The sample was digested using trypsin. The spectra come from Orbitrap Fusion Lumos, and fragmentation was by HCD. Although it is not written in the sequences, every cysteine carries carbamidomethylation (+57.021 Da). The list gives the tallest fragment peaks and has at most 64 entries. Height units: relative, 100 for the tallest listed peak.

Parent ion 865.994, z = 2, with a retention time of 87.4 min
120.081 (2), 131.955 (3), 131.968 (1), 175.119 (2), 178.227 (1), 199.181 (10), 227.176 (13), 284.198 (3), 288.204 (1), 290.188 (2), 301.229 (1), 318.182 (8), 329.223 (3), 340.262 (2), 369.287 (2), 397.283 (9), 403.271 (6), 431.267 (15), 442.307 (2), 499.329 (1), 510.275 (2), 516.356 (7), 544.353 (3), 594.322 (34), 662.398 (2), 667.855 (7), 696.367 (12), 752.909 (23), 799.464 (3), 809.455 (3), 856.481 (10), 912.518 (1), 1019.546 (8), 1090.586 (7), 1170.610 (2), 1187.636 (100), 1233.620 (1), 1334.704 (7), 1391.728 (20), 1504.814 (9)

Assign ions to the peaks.
175.119 y1 +R | 288.204 y2 +L | 662.398 y5 +NFI | 799.464 y6 +H | 856.481 y7 +G | 1019.546 y8 +Y | 510.275 y8^2 | 1090.586 y9 +A | 1187.636 y10 +P | 594.322 y10^2 | 1334.704 y11 +F | 667.855 y11^2 | 1391.728 y12 +G | 696.367 y12^2 | 1504.814 y13 +I | 752.909 y13^2 | 809.455 y14^2 +I | 227.176 b2 +LI | 340.262 b3 +I | 397.283 b4 +G | 544.353 b5 +F | 1170.610 y10-17 | 199.181 a2 | 369.287 a4 | 516.356 a5 | 284.198 IIG internal | 318.182 IGF internal | 431.267 IIGF internal | 120.081 immonium F

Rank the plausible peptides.
LIIGFPAYGHNFILR
Confidence: 99%
Other possibilities: none

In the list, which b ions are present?
b2, b3, b4 and b5.

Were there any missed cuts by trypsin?
It has none.

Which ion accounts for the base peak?
Assignment for m/z 1187.636: y10, i.e. the last 10 residues (PAYGHNFILR), charge 1+.

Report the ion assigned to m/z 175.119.
m/z 175.119 is y1: the last residue (R), charge 1+.